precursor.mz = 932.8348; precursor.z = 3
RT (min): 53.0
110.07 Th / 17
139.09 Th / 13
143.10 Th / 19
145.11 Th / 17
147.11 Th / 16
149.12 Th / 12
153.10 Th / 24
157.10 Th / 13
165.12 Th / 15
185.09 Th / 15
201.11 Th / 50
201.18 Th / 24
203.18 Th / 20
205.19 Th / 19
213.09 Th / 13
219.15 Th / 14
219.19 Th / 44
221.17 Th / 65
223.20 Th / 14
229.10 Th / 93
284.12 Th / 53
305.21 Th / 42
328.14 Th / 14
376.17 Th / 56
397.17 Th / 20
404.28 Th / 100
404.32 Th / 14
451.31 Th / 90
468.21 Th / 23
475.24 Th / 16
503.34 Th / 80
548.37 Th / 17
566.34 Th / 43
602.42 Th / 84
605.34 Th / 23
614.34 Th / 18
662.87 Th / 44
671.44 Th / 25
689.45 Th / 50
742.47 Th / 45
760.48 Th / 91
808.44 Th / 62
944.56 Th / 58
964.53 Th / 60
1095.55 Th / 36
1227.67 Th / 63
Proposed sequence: [+304.2054]-VVVSAPSPDAPMFVMGVNQDK[+304.2054]
Posterior probability: 99%
Elemental formula: C110[13C]14H202N30[15N]2O36S2 | Calculated monoisotopic mass: 2795.4811 Da | Share of listed intensity explained: 72% | Backbone bonds with an ion: 12 of 20 | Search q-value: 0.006 | Source protein: glyceraldehyde-3-phosphate dehydrogenase (phosphorylating) (GAPDH, F8QMS9) | Protein positions: 86-106 | Taxon: Ctenopharyngodon idella | Precursor neutral mass: 2795.483 Da
Peaks accounted for: {"b1": 404.28, "int(PM)": 229.10, "b5": 760.48, "y1": 451.31, "b3": 602.42, "b2": 503.34, "b10": 1227.67, "y4": 808.44, "y6": 964.53, "b7": 944.56, "int(PMF)": 376.17, "int(PDA)": 284.12, "int(PM-CO)": 201.11, "b4": 689.45, "b5-H2O": 742.47, "y2": 566.34, "intact tag": 305.21, "y7": 1095.55, "b4-H2O": 671.44, "int(PSPD)": 397.17, "int(PMFV)": 475.24, "int(PS)": 185.09, "int(PD)": 213.09, "int(GV)": 157.10}

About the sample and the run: Proteins were digested with trypsin. Recorded on Q Exactive.